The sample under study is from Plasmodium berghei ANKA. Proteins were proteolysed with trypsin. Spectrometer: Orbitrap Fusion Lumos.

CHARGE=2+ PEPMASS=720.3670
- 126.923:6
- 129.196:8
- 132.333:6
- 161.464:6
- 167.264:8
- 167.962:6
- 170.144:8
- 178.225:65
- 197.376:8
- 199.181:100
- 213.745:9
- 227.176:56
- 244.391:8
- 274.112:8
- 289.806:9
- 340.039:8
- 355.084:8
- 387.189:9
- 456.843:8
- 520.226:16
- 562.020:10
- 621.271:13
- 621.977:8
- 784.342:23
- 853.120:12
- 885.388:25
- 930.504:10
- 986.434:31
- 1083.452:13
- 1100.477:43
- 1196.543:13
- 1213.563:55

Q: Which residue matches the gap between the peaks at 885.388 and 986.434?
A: The separation is 101.046, consistent with threonine (T) at residue mass 101.048.

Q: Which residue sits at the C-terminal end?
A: Lysine, symbol K.

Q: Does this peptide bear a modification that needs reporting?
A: No.

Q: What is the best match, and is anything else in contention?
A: IIINTTYTDEEK, very high

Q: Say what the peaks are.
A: 199.181 a2, 227.176 b2, 387.189 y3-H2O, 520.226 y4, 621.271 y5, 784.342 y6, 885.388 y7, 986.434 y8, 1083.452 y9-NH3, 1100.477 y9, 1196.543 y10-NH3, 1213.563 y10

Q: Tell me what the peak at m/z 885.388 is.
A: The signal at m/z 885.388 corresponds to y7, namely the last 7 residues (TYTDEEK), charge 1+.

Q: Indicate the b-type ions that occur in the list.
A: b2.